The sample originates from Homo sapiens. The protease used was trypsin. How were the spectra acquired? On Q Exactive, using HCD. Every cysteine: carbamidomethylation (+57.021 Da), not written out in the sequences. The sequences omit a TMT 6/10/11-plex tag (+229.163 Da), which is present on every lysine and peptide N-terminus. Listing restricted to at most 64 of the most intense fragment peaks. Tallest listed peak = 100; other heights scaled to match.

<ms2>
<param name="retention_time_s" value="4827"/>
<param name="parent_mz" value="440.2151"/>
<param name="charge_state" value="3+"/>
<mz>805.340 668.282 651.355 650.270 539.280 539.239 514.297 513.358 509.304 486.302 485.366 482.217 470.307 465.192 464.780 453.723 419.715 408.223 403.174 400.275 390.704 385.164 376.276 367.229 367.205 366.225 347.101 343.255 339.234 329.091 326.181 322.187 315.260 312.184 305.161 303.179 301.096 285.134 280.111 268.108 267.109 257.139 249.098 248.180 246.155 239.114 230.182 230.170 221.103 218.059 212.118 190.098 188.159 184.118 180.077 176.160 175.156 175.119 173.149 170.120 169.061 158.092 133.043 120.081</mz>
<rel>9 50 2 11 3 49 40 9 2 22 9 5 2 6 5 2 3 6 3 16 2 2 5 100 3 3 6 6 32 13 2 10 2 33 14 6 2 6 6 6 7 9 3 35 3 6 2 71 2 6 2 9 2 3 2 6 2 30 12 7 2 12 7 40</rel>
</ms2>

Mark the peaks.
175.119 → y1
322.187 → y2
482.217 → y3
539.239 → y4
668.282 → y5
805.340 → y6
403.174 → y6++
367.229 → b1
184.118 → b1++
514.297 → b2
651.355 → b3
326.181 → b3++
390.704 → b4++
158.092 → y1-NH3
305.161 → y2-NH3
465.192 → y3-NH3
650.270 → y5-H2O
339.234 → a1
486.302 → a2
218.059 → internal-GC
239.114 → internal-HE-CO
249.098 → internal-HE-H2O
257.139 → internal-FH-CO
267.109 → internal-HE
285.134 → internal-FH
329.091 → internal-EGC-H2O
347.101 → internal-EGC
120.081 → imm. F
133.043 → imm. C(cam)
230.170 → intact tag

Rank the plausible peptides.
HFHEGCFR
Probability: 0.99
Alternative assignments: -